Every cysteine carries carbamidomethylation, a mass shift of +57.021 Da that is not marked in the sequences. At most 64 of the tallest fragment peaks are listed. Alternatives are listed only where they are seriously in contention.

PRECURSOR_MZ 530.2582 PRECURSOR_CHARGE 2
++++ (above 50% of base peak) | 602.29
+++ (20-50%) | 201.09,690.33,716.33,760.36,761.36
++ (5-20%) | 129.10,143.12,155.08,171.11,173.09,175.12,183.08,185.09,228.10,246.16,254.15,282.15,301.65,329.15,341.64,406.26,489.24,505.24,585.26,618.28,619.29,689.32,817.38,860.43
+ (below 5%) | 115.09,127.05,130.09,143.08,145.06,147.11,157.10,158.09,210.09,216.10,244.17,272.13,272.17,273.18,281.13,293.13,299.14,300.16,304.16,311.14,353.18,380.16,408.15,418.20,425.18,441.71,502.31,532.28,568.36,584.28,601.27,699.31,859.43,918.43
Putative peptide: EAVAAENEAR
Confidence: 99%
Mods: none; Calculated mass: 1058.4993 Da; Precursor error: +2.4 ppm; Backbone bonds with an ion: 7 of 9; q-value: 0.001
Interpreted peaks:
158.09	y1-NH3
173.09	a2
175.12	y1
183.08	b2-H2O
201.09	b2
246.16	y2
272.13	int AAE
282.15	b3-H2O
300.16	b3
353.18	b4-H2O
489.24	y4
618.28	y5
689.32	y6
760.36	y7
859.43	y8

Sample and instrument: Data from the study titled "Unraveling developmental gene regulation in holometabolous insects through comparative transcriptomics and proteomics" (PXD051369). organism=Bombyx mori. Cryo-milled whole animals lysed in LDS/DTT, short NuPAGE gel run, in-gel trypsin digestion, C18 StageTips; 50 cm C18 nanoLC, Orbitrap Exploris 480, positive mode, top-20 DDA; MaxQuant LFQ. Sample details: material: whole animal; time: pupa, day 3 post-pupation; stage: pupa. The enzyme used for digestion was trypsin. Spectra were acquired by HCD fragmentation; the instrument was Orbitrap Exploris 480.